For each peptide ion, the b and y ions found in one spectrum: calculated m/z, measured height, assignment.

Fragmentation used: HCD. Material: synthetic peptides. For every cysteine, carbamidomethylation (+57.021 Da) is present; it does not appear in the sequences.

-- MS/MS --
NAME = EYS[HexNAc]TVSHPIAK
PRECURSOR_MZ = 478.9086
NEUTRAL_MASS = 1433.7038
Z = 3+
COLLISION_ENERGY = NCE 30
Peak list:
(147.113,21.0) (y1)
(218.150,31.0) (y2)
(283.176,2.0) (y5++)
(293.113,20.0) (b2)
(326.692,5.0) (y6++)
(331.234,7.0) (y3)
(376.227,9.0) (y7++)
(426.751,6.0) (y8++)
(428.287,100.0) (y4)
(565.346,16.0) (y5)
(652.378,86.0) (y6)
(751.446,41.0) (y7)
(852.494,29.0) (y8)

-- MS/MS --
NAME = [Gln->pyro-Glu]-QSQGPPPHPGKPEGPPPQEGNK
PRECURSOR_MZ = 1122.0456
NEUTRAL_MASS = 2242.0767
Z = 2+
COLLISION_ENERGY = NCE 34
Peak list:
(147.113,3.0) (y1)
(261.156,4.0) (y2)
(318.177,15.0) (y3)
(327.130,19.0) (b3)
(384.151,72.0) (b4)
(447.220,16.0) (y4)
(481.204,20.0) (b5)
(575.278,4.0) (y5)
(578.257,14.0) (b6)
(672.331,22.0) (y6)
(675.310,5.0) (b7)
(769.384,44.0) (y7)
(812.369,100.0) (b8)
(866.437,41.0) (y8)
(881.947,6.0) (y17++)
(923.458,32.0) (y9)
(930.474,19.0) (y18++)
(958.984,8.0) (y19++)
(963.461,16.0) (b19++)
(1048.993,13.0) (b21++)
(1094.538,39.0) (b11)
(1149.553,46.0) (y11)
(1277.648,8.0) (y12)
(1320.633,22.0) (b13)
(1334.670,10.0) (y13)
(1377.655,23.0) (b14)
(1431.723,82.0) (y14)
(1474.707,9.0) (b15)
(1571.760,6.0) (b16)
(1796.871,5.0) (b18)

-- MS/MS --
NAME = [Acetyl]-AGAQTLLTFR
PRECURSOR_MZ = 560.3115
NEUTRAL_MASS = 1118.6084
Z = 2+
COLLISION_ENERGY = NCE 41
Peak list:
(171.076,100.0) (b2)
(175.119,36.0) (y1)
(242.114,41.0) (b3)
(322.187,19.0) (y2)
(370.172,4.0) (b4)
(423.235,49.0) (y3)
(471.220,7.0) (b5)
(536.319,64.0) (y4)
(649.403,45.0) (y5)
(750.451,73.0) (y6)
(878.509,45.0) (y7)
(949.547,3.0) (y8)
(1006.568,6.0) (y9)

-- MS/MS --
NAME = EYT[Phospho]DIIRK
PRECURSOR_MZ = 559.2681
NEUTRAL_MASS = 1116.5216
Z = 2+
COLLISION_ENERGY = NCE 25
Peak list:
(147.113,64.0) (y1)
(293.113,31.0) (b2)
(303.214,65.0) (y2)
(413.215,29.0) (y6++)
(416.298,78.0) (y3)
(474.127,15.0) (b3)
(494.747,27.0) (y7++)
(529.382,100.0) (y4)
(589.154,16.0) (b4)
(644.409,96.0) (y5)
(825.423,25.0) (y6)
(971.423,31.0) (b7)

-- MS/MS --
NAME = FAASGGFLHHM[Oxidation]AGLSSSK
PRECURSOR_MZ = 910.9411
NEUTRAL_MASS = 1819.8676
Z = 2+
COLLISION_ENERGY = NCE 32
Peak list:
(147.113,22.0) (y1)
(219.113,100.0) (b2)
(234.145,39.0) (y2)
(290.150,30.0) (b3)
(321.177,55.0) (y3)
(377.182,13.0) (b4)
(408.209,73.0) (y4)
(491.225,11.0) (b6)
(578.314,45.0) (y6)
(592.298,18.0) (y11++)
(638.293,19.0) (b7)
(649.352,55.0) (y7)
(650.798,21.0) (b13++)
(694.343,12.0) (y13++)
(707.340,26.0) (b14++)
(722.854,16.0) (y14++)
(751.377,13.0) (b8)
(766.370,37.0) (y15++)
(796.387,38.0) (y8)
(801.888,44.0) (y16++)
(837.407,20.0) (y17++)
(837.888,22.0) (b17++)
(888.436,65.0) (b9)
(933.446,74.0) (y9)
(1025.495,41.0) (b10)
(1070.505,47.0) (y10)
(1172.531,18.0) (b11)
(1183.589,22.0) (y11)
(1413.673,20.0) (b14)
(1444.700,13.0) (y14)
(1531.732,18.0) (y15)

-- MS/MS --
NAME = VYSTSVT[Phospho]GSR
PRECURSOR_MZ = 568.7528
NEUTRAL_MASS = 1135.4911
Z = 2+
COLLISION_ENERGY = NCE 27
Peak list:
(175.119,1.0) (y1)
(263.139,45.0) (b2)
(319.172,12.0) (y3)
(350.171,9.0) (b3)
(394.171,2.0) (y7++)
(437.687,4.0) (y8++)
(500.186,3.0) (y4)
(519.219,8.0) (y9++)
(599.255,5.0) (y5)
(686.287,17.0) (y6)
(787.335,19.0) (y7)
(874.367,100.0) (y8)
(875.355,30.0) (b8)
(1037.430,13.0) (y9)

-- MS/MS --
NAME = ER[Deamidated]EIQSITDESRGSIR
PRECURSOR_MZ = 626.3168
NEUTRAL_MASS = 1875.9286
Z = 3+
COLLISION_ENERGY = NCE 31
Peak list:
(175.119,4.0) (y1)
(287.135,3.0) (b2)
(338.198,4.0) (y6++)
(402.720,11.0) (y7++)
(416.178,4.0) (b3)
(432.257,1.0) (y4)
(460.233,6.0) (y8++)
(510.757,28.0) (y9++)
(567.299,20.0) (y10++)
(610.815,100.0) (y11++)
(657.320,4.0) (b5)
(674.844,95.0) (y12++)
(731.386,53.0) (y13++)
(795.908,73.0) (y14++)
(804.432,1.0) (y7)

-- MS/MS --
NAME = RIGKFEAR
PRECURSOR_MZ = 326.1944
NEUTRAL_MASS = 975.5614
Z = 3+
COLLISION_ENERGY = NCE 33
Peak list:
(175.119,83.0) (y1)
(246.156,84.0) (y2)
(261.637,4.0) (y4++)
(270.192,14.0) (b2)
(301.692,9.0) (b5++)
(327.214,56.0) (b3)
(375.199,100.0) (y3)
(455.309,43.0) (b4)
(522.267,67.0) (y4)
(707.383,4.0) (y6)

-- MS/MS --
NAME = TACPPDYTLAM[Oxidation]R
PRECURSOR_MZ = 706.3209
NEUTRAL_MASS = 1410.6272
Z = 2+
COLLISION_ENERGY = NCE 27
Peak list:
(173.092,8.0) (b2)
(175.119,2.0) (y1)
(333.123,11.0) (b3)
(393.191,2.0) (y3)
(491.737,9.0) (y8++)
(506.276,2.0) (y4)
(540.263,100.0) (y9++)
(607.323,4.0) (y5)
(620.278,26.0) (y10++)
(770.387,3.0) (y6)
(885.413,3.0) (y7)
(982.466,16.0) (y8)
(1079.519,42.0) (y9)
(1239.550,2.0) (y10)

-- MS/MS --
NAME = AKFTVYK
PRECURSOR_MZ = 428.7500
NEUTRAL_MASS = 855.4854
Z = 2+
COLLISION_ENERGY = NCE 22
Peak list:
(147.113,7.0) (y1)
(200.139,22.0) (b2)
(310.176,9.0) (y2)
(347.208,4.0) (b3)
(393.231,22.0) (y6++)
(409.245,4.0) (y3)
(510.292,11.0) (y4)
(547.324,3.0) (b5)
(657.361,100.0) (y5)
(710.387,5.0) (b6)
(785.456,3.0) (y6)

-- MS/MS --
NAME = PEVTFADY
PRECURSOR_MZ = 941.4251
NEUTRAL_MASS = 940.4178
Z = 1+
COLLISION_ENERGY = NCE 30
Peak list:
(182.081,4.0) (y1)
(227.103,100.0) (b2)
(297.108,8.0) (y2)
(326.171,76.0) (b3)
(368.145,7.0) (y3)
(427.219,30.0) (b4)
(574.287,11.0) (b5)
(616.261,2.0) (y5)
(645.324,7.0) (b6)
(760.351,12.0) (b7)

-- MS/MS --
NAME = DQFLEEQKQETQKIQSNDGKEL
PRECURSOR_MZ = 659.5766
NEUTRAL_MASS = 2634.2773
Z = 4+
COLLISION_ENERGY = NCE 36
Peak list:
(132.102,13.0) (y1)
(244.093,100.0) (b2)
(391.161,17.0) (b3)
(446.261,10.0) (y4)
(504.245,2.0) (b4)
(561.288,4.0) (y5)
(566.304,4.0) (y10++)
(633.288,1.0) (b5)
(668.340,3.0) (y17+++)
(675.331,3.0) (y6)
(680.857,4.0) (y12++)
(711.354,6.0) (y18+++)
(745.378,4.0) (y13++)
(749.048,6.0) (y19+++)
(762.363,11.0) (y7)
(798.071,5.0) (y20+++)
(809.408,4.0) (y14++)
(835.401,2.0) (b21+++)
(890.421,6.0) (y8)
(937.484,3.0) (y16++)
(1002.006,2.0) (y17++)
(1003.505,6.0) (y9)
(1066.527,3.0) (y18++)
(1131.600,3.0) (y10)